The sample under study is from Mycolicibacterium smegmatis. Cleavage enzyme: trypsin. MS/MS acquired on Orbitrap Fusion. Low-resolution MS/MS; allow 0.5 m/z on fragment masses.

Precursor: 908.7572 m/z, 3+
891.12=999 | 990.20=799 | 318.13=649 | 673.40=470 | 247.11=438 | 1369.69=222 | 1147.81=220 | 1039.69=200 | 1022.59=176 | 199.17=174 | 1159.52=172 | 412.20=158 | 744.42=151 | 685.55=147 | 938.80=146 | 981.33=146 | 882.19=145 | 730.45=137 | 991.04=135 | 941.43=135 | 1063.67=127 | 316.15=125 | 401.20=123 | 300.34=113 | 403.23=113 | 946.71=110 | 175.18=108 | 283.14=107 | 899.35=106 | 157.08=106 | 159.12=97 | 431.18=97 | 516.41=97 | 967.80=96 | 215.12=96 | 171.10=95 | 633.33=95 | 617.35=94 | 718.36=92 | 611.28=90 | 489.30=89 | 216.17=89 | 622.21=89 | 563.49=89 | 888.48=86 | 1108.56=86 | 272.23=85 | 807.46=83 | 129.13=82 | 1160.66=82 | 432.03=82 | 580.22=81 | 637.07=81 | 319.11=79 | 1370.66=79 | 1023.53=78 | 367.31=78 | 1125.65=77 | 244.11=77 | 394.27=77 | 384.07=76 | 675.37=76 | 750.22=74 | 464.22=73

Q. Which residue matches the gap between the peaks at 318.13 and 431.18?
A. The difference is 113.05, which corresponds to leucine or isoleucine (L/I), residue mass 113.08.

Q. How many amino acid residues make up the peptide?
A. Number of residues: 25.

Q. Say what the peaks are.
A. 175.18 is y1 +R, 673.40 is y6, 744.42 is y7 +A, 1022.59 is y9 +DY, 1159.52 is y10 +H, 637.07 is y11^2 +I, 1369.69 is y12 +P, 685.55 is y12^2, 750.22 is y13^2 +E, 891.12 is y16^2 +PAN, 941.43 is y17^2 +T, 990.20 is y18^2 +P, 1039.69 is y19^2 +V, 1147.81 is y21^2 +TD, 247.11 is b2 +MD, 318.13 is b3 +A, 431.18 is b4 +I, 157.08 is y1-H2O, 403.23 is a4, 1160.66 is y10 13C, 1370.66 is y12 13C

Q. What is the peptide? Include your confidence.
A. MDAITDVPTPANEPIHDYAPGSQER
Confidence in the match: almost certain

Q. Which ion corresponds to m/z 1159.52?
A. Ion y10 is the peak at m/z 1159.52: the last 10 residues (HDYAPGSQER), charge 1+.

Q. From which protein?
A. L-glutamate gamma-semialdehyde dehydrogenase (rocA, I7GET1), residues 1 to 25.

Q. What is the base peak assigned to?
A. What appears at m/z 891.12 is y16^2, namely the last 16 residues (PANEPIHDYAPGSQER), charge 2+.